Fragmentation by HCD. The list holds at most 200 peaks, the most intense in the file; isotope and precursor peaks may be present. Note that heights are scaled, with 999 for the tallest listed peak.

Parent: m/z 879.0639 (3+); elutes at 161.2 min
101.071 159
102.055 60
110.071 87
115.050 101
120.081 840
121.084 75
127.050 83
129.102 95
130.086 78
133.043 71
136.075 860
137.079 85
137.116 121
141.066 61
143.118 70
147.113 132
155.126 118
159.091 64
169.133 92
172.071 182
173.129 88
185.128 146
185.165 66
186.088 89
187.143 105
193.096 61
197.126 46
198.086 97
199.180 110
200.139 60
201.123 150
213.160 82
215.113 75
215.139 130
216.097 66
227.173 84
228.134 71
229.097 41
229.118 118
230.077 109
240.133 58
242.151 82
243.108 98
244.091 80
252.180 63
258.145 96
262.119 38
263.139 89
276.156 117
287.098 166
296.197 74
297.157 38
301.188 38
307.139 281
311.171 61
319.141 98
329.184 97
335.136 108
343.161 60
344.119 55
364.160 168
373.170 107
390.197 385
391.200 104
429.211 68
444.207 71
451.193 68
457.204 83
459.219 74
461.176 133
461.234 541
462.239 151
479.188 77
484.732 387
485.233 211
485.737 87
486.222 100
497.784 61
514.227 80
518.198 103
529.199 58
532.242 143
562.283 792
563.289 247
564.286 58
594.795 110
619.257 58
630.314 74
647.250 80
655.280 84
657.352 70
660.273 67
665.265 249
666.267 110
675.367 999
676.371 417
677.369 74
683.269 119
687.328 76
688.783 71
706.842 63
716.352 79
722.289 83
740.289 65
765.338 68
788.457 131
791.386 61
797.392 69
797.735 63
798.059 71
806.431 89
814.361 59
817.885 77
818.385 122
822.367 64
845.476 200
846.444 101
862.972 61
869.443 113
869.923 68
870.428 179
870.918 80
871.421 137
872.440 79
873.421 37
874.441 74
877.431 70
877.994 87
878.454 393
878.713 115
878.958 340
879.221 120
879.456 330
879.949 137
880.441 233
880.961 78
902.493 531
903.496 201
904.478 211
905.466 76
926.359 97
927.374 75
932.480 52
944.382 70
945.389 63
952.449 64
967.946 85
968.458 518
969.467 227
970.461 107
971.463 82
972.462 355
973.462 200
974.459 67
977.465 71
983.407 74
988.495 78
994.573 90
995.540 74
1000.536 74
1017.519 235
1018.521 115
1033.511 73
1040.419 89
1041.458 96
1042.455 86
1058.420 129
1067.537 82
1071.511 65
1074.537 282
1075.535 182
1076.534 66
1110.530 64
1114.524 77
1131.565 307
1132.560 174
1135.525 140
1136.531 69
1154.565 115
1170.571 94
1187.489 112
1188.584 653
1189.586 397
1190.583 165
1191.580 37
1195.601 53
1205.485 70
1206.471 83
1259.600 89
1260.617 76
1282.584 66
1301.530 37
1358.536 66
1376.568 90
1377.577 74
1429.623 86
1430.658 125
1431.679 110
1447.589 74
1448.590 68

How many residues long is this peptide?
31 amino acid residues.

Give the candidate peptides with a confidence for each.
1) GGGYGSGFGGFGGFGGGAGGGDGGILTANEK - very high

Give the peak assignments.
mz,ion
102.055,Imm-E
115.050,b2
120.081,Imm-F
121.084,Imm-F iso1
129.102,y1-H2O
130.086,y1-NH3
136.075,Imm-Y
137.079,Imm-Y iso1
147.113,y1
172.071,b3
186.088,internal AN
187.143,internal LT-CO
197.126,internal LT-H2O
199.180,internal IL-CO
215.139,internal LT
216.097,internal NE-CO
227.173,internal IL
228.134,internal GGI
230.077,internal GGD
243.108,internal GGGA
244.091,internal NE
258.145,y2-H2O
262.119,internal GFG
276.156,y2
287.098,internal GGGD
307.139,a4
319.141,internal GFGG
329.184,y6-H2O++
335.136,b4
343.161,internal DGGI
373.170,y3-NH3
390.197,y3
391.200,y3 iso1
444.207,y4-NH3
451.193,a6
461.176,b6-H2O
461.234,y4
462.239,y4 iso1
479.188,b6
518.198,b7-H2O
562.283,y5
563.289,y5 iso1
594.795,y13++
630.314,y14++
655.280,a8
657.352,y6-H2O
665.265,b8-H2O
666.267,b8-H2O iso1
675.367,y6
676.371,y6 iso1
677.369,y6 iso2
683.269,b8
687.328,y16++
706.842,y17-H2O++
722.289,b9-H2O
740.289,b9
788.457,y7
817.885,y19++
818.385,y19++ iso1
845.476,y8
902.493,y9
903.496,y9 iso1
944.382,b11
945.389,b11 iso1
967.946,y23-H2O++
968.458,y23-NH3++
983.407,b12-H2O
1017.519,y10
1018.521,y10 iso1
1040.419,b13-H2O
1058.420,b13
1074.537,y11
1075.535,y11 iso1
1076.534,y11 iso2
1114.524,y12-NH3
1131.565,y12
1132.560,y12 iso1
1170.571,y13-H2O
1187.489,b14-H2O
1188.584,y13
1189.586,y13 iso1
1190.583,y13 iso2
1191.580,y13 iso3
1205.485,b14
1259.600,y14
1301.530,b16-H2O
1358.536,b17-H2O
1376.568,b17
1377.577,b17 iso1
1447.589,b18
1448.590,b18 iso1

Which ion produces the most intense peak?
The signal at m/z 675.367 is annotated y6: the last 6 residues (LTANEK), charge 1+.

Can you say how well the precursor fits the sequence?
Referenced to the computed m/z of 879.0651, the error is -1.4 ppm.

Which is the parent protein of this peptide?
Keratin, type I cytoskeletal 9 (KRT9, P35527), residues 124 to 154.